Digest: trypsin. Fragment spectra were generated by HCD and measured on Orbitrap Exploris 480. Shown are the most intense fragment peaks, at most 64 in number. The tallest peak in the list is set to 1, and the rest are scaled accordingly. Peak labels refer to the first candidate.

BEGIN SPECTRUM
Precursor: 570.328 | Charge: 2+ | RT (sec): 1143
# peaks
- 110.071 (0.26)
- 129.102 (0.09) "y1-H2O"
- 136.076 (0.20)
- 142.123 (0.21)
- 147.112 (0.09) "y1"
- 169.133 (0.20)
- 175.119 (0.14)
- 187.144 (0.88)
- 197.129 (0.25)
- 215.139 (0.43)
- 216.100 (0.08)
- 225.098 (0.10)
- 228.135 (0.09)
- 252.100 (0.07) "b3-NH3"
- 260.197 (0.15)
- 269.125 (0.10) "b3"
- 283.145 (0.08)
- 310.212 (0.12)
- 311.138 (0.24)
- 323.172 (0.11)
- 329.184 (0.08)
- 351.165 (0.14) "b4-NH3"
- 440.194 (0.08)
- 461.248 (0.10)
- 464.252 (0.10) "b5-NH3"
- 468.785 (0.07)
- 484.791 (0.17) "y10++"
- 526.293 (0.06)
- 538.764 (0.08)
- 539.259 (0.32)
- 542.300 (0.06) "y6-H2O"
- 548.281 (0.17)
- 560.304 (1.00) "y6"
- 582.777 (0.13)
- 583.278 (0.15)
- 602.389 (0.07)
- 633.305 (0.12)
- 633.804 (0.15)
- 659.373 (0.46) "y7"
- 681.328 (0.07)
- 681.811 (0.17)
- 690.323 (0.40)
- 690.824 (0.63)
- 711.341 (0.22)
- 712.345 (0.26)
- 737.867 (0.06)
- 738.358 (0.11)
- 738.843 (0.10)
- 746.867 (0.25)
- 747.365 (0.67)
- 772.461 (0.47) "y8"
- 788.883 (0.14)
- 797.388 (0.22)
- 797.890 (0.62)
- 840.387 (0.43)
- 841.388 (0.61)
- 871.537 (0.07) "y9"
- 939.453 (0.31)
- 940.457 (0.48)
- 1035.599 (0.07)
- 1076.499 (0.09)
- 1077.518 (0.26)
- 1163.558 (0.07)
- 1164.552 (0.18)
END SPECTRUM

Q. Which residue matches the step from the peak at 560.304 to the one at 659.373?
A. The match is valine (V): gap 99.069, residue mass 99.068.

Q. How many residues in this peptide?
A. 12 residues.

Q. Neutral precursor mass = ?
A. 1138.641 Da; that is (m/z − 1.00728) times 2.

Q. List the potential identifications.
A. NGPVLVPGSATK
How sure: 0.99

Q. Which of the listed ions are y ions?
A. y1, y6, y7, y8, y9 and y10.

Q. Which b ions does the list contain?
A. b3.

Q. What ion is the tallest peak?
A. m/z 560.304, ion y6, the last 6 residues (PGSATK), charge 1+.